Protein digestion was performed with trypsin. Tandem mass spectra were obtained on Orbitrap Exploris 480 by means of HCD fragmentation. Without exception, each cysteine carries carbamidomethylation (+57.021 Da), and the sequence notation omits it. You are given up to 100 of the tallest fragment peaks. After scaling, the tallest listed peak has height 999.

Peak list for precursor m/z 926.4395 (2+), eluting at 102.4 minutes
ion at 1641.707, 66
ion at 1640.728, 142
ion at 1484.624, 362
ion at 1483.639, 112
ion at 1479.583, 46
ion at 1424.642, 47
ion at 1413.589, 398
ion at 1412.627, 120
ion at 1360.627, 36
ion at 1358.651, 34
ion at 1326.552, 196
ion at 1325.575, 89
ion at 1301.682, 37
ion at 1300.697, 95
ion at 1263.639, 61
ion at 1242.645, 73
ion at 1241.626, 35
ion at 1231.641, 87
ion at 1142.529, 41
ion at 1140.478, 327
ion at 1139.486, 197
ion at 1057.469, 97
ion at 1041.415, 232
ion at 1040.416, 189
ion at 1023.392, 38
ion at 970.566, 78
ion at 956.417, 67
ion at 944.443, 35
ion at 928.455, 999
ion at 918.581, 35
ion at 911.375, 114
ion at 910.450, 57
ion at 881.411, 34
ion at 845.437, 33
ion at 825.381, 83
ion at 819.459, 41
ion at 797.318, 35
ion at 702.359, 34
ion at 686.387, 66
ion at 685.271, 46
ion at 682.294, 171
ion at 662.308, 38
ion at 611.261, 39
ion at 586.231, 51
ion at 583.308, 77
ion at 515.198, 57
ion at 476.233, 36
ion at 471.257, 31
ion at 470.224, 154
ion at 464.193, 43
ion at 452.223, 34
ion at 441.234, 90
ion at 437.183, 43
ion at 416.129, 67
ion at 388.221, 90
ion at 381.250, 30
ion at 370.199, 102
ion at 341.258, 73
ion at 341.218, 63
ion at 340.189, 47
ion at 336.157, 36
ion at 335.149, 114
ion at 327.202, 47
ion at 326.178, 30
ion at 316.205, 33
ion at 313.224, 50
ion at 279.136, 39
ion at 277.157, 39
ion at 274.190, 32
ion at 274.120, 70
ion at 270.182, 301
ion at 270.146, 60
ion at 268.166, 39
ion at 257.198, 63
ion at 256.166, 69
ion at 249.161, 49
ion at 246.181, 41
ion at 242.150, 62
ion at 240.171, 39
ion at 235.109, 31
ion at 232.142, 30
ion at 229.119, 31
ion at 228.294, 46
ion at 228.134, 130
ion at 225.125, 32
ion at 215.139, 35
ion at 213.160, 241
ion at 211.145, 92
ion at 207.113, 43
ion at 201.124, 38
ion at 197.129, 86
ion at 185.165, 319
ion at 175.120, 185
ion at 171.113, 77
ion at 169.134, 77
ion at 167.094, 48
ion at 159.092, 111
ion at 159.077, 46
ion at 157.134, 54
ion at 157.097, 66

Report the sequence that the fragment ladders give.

The precursor appears at m/z 926.4395 with charge 2+; its neutral mass is 1850.864 Da.

y ions, from the C-terminus, starting at water plus a proton (19.018):
y1 175.120: +156.102 = R
y2 335.149: +160.029 = C(+57.02)
y3 464.193: +129.044 = E
y4 611.261: +147.068 = F
y5 682.294: +71.033 = A
y6 797.318: +115.024 = D
y7 911.375: +114.057 = N
y8 1040.416: +129.041 = E
y9 1139.486: +99.070 = V
y10 1325.575: +186.089 = W
y12 1483.639: +158.064 = a gap that could be A + S, or G + T
Delta (MH+ - last y): 368.23 = a gap, left open

b ions read from the N-terminal end; the starting point is a proton (1.007):
b2 213.160: +212.153 = a gap that could be L/I + V
b3 270.182: +57.022 = G
b? 1241.626: +971.444 = a gap, left open

Across the two ladders, b 270.182 to the complement of y 1483.639: 99.06 = V

Reading, N- to C-terminus: (212.153 Da)GV(158.064 Da)WVENDAFECR (unresolved stretches are given as masses).

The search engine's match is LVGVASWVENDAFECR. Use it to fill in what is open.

Gap 212.153 -> LV (212.152)
Gap 158.064 -> AS (158.069)
Calculated mass 1850.862 Da; observed 1850.864 Da.

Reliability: near certain, 99%
Identified fragments: 175.120 = y1 +R, 335.149 = y2 +C, 464.193 = y3 +E, 611.261 = y4 +F, 682.294 = y5 +A, 797.318 = y6 +D, 911.375 = y7 +N, 1040.416 = y8 +E, 1139.486 = y9 +V, 1325.575 = y10 +W, 1483.639 = y12 +AS, 213.160 = b2 +LV, 270.182 = b3 +G, 1241.626 = b12, 1023.392 = y8-NH3, 185.165 = a2, 228.134 = int. GVA, 256.166 = int. VGV, 327.202 = int. VGVA, 159.092 = W immonium, 1041.415 = y8 M+1